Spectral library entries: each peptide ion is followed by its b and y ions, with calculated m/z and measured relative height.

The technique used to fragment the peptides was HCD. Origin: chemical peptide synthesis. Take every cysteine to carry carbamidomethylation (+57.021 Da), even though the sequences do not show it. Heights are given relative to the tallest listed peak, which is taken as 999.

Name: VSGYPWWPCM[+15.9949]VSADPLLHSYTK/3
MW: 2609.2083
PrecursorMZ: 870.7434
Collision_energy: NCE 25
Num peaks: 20
187.1077 71 b2
244.1292 71 b3
407.1925 157 b4
479.7715 71 y8++
498.2558 14 y4
635.3148 14 y5
690.3246 57 b6
867.9131 485 y15++
876.4039 100 b7
958.5356 143 y8
960.9528 243 y16++
1053.9924 86 y17++
1073.5626 43 y9
1102.5188 999 y18++
1144.5997 14 y10
1212.5612 43 y20++
1231.6317 43 y11
1256.0773 14 y21++
1330.7002 14 y12
1734.8190 29 y15

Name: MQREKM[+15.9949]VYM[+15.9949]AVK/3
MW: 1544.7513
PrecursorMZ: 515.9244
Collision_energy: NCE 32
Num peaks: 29
147.1128 999 y1
159.1128 40 y3++
246.1812 210 y2
260.1064 150 b2
273.1287 30 b4++
314.1622 40 y5++
317.2183 150 y3
337.1761 200 b5++
363.6964 50 y6++
410.6938 300 b6++
416.2075 120 b3
437.2141 100 y7++
460.2281 250 b7++
464.2537 180 y4
501.2616 60 y8++
541.7597 190 b8++
545.2501 220 b4
615.2774 160 b9++
627.3171 639 y5
643.8334 370 y10++
650.7960 380 b10++
673.3450 919 b5
700.3302 110 b11++
707.8627 430 y11++
726.3855 450 y6
820.3804 70 b6
873.4209 110 y7
919.4488 60 b7
1082.5122 30 b8

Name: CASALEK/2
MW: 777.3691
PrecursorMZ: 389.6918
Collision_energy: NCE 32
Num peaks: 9
147.1128 999 y1
232.0750 240 b2
276.1554 569 y2
319.1071 90 b3
389.2395 569 y3
390.1442 50 b4
460.2766 240 y4
547.3086 819 y5
618.3457 410 y6

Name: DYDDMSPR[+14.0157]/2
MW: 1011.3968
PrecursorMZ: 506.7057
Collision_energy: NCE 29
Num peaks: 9
189.1346 70 y1
279.0975 180 b2
286.1874 90 y2
373.2194 200 y3
394.1245 60 b3
504.2599 330 y4
509.1514 30 b4
619.2868 350 y5
734.3138 999 y6